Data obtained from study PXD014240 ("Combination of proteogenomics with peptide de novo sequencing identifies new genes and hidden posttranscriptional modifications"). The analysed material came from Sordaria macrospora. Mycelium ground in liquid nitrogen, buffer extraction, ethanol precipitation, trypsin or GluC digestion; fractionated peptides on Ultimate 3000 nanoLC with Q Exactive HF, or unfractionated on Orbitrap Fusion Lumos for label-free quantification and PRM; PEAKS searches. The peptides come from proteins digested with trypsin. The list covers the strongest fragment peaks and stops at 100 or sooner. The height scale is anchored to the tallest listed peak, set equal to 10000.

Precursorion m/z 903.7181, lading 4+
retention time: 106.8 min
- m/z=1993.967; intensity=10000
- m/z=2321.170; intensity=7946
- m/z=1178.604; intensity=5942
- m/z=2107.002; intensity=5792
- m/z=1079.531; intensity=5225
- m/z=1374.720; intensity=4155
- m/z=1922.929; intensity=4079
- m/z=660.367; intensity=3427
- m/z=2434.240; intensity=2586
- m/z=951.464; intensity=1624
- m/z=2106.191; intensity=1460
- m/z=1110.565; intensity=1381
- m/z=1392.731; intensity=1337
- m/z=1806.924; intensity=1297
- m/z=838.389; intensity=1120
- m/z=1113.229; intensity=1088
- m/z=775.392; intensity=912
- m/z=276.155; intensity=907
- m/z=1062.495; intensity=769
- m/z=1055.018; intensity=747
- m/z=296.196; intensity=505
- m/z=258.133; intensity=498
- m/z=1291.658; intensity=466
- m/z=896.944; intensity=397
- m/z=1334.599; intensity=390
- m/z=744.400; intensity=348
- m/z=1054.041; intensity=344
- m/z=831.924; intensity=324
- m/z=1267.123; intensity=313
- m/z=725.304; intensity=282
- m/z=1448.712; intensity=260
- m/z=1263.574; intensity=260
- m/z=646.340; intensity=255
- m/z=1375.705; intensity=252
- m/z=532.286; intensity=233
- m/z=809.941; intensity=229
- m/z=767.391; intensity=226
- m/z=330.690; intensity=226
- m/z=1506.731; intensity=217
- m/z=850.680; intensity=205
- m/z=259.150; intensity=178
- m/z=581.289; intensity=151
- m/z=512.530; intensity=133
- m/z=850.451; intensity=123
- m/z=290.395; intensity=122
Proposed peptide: DVMQNHLLQVLTLLAMERPISFSAEDIRDEK
Chance of being right: 99%
PTMs: none; Theoretical neutral mass: 3610.8487 Da; Precursor error: -1.5 ppm; Bond coverage: 16 of 30; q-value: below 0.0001; Source protein: Glucose-6-phosphate 1-dehydrogenase (SMACR_04606, A0A8S8ZYY3); Taxon: Sordaria macrospora; Neutral mass: 3610.843 Da
Matched peaks:
276.155: y2
660.367: y5
330.690: y5(2+)
775.392: y6
1062.495: y9
1506.731: y13
831.924: y14(2+)
1922.929: y16
1993.967: y17
1054.041: y18(2+)
1110.565: y19(2+)
2321.170: y20
2434.240: y21
725.304: b6
838.389: b7
951.464: b8
1079.531: b9
1178.604: b10
1291.658: b11
646.340: b11(2+)
1392.731: b12
809.941: b14(2+)
581.289: b10-17(2+)
1374.720: b12-18
1375.705: b12-17
744.400: b13-18(2+)